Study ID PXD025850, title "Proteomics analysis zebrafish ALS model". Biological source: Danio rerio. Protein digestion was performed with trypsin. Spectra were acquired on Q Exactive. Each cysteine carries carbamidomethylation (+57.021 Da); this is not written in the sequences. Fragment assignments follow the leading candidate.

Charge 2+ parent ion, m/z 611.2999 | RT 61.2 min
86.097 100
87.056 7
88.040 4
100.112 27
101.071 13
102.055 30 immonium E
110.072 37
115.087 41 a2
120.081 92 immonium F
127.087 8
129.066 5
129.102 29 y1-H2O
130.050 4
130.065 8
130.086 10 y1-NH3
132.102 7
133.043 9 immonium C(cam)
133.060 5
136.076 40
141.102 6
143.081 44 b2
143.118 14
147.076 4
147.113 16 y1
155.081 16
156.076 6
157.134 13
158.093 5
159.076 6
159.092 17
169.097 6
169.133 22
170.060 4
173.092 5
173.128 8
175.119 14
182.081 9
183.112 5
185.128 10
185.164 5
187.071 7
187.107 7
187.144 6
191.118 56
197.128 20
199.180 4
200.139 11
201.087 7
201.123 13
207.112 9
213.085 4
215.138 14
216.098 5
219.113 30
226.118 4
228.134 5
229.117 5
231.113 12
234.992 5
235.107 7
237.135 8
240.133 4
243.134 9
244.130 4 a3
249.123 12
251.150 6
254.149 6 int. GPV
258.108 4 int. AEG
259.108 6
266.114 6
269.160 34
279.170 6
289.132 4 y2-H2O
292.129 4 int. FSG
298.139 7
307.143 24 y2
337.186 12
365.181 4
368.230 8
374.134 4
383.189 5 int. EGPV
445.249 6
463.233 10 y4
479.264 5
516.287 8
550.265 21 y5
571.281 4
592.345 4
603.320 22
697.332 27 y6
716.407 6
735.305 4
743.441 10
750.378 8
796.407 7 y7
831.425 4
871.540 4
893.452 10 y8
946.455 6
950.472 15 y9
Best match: AAEGPVFSGVCK
Estimated confidence: confident
Other contenders: none
Calculated monoisotopic mass: 1220.5860 Da; Mass error: -0.6 ppm; Backbone bonds with an ion: 9 of 11; Organism: Danio rerio; Order not shown by the fragments: G9-V10